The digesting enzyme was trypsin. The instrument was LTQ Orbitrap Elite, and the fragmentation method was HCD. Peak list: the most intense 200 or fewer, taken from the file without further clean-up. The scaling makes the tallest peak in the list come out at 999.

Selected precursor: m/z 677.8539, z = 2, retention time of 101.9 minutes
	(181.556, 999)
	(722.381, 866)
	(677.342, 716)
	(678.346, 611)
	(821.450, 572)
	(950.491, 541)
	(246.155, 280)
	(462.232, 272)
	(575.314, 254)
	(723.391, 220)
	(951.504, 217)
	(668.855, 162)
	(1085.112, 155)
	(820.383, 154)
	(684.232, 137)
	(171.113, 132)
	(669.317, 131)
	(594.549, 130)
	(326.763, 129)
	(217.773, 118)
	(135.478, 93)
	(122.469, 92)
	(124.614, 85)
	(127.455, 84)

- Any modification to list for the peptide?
  Nope.

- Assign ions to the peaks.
  171.113 [b_2] | 246.155 [y_2] | 462.232 [y_4] | 575.314 [y_5] | 722.381 [y_6] | 723.391 [y_6 iso1] | 821.450 [y_7] | 950.491 [y_8]

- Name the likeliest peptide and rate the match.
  {"LGSFEVFITDAR": "99%"}

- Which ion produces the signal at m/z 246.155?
  m/z 246.155 corresponds to y_2, i.e. the last 2 residues (AR), charge 1+.

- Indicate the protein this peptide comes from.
  Ribosomal L1 domain-containing protein 1 (Rsl1d1, Q8BVY0), residues 148 to 159.